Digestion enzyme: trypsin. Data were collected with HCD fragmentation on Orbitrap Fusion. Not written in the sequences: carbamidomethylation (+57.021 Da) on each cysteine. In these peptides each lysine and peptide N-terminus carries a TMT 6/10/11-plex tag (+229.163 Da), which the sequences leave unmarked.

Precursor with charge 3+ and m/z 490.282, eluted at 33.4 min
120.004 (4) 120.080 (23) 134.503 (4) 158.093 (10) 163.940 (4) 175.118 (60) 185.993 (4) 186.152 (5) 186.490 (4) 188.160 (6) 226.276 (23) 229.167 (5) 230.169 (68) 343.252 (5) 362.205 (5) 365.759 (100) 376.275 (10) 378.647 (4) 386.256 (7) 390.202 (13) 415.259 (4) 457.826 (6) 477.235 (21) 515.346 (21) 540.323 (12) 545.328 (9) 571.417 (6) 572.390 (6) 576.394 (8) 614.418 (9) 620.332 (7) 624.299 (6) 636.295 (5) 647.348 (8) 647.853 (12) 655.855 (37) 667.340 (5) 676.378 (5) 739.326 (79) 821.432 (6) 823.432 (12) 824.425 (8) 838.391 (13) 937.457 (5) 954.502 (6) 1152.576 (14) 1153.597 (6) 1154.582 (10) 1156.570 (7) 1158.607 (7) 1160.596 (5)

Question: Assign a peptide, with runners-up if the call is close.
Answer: CSFDVVKR
Match confidence: very high, 99%

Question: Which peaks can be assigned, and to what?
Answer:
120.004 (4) [?] 120.080 (23) [F immonium] 134.503 (4) [?] 158.093 (10) [y1-NH3] 163.940 (4) [?] 175.118 (60) [y1] 185.993 (4) [?] 186.152 (5) [?] 186.490 (4) [?] 188.160 (6) [?] 226.276 (23) [?] 229.167 (5) [?] 230.169 (68) [whole tag] 343.252 (5) [?] 362.205 (5) [a1] 365.759 (100) [y4 2+] 376.275 (10) [?] 378.647 (4) [?] 386.256 (7) [?] 390.202 (13) [b1] 415.259 (4) [?] 457.826 (6) [?] 477.235 (21) [b2] 515.346 (21) [y2-NH3] 540.323 (12) [y7 2+] 545.328 (9) [?] 571.417 (6) [?] 572.390 (6) [?] 576.394 (8) [?] 614.418 (9) [y3-NH3] 620.332 (7) [?] 624.299 (6) [b3] 636.295 (5) [?] 647.348 (8) [?] 647.853 (12) [b7 2+] 655.855 (37) [?] 667.340 (5) [?] 676.378 (5) [?] 739.326 (79) [b4] 821.432 (6) [?] 823.432 (12) [?] 824.425 (8) [?] 838.391 (13) [b5] 937.457 (5) [b6] 954.502 (6) [?] 1152.576 (14) [?] 1153.597 (6) [?] 1154.582 (10) [?] 1156.570 (7) [?] 1158.607 (7) [?] 1160.596 (5) [?]

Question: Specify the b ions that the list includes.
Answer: b1, b2, b3, b4, b5, b6 and b7.